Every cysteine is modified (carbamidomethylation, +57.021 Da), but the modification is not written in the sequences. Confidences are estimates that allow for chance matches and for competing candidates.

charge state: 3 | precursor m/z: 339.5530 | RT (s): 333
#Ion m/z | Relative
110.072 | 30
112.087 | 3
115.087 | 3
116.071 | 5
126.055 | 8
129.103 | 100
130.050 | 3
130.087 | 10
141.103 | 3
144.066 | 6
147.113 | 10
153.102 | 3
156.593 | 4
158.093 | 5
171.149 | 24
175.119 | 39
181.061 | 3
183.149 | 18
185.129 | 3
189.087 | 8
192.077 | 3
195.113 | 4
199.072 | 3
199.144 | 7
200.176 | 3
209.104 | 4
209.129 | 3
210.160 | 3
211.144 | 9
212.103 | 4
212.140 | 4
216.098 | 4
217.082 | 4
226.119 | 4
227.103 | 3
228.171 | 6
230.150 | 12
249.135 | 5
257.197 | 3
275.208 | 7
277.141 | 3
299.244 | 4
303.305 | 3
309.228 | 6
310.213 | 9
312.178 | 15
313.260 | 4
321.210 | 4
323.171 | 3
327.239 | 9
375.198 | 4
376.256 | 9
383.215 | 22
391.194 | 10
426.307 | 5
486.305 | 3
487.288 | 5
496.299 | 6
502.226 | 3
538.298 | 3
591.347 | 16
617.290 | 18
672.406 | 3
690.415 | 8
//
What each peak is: 129.10 y1-H2O+; 591.35 y5+; 130.09 y1-NH3+; 147.11 y1+; 327.24 b3+; 376.26 y3+; 211.14 b2-NH3+; 310.21 b3-NH3+; 690.42 y6+; 275.21 y2+; 309.23 b3-H2O+; 228.17 b2+; 487.29 y4-NH3+; 426.31 b4+; 299.24 a3+; 672.41 y6-H2O+; 210.16 b2-H2O+; 486.31 y4-H2O+; 200.18 a2+; 257.20 y2-H2O+
Peptide call: KVVVSQTKK 0.90
PTMs: none
Precursor error: -1.8 ppm
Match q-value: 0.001
From protein: Nucleolin (Ncl, P09405)
Residues: 63-71
Species: Mus musculus
Precursor neutral mass: 1015.637 Da

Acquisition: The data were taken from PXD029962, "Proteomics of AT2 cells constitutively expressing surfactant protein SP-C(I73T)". Organism: Mus musculus. Conditions of this sample: strain: C57BL/6J; material: isolated lung alveolar type 2 cells; genotype: wild type (WT/CreERT). Protein digestion was performed with trypsin. Acquisition: HCD on Q Exactive HF.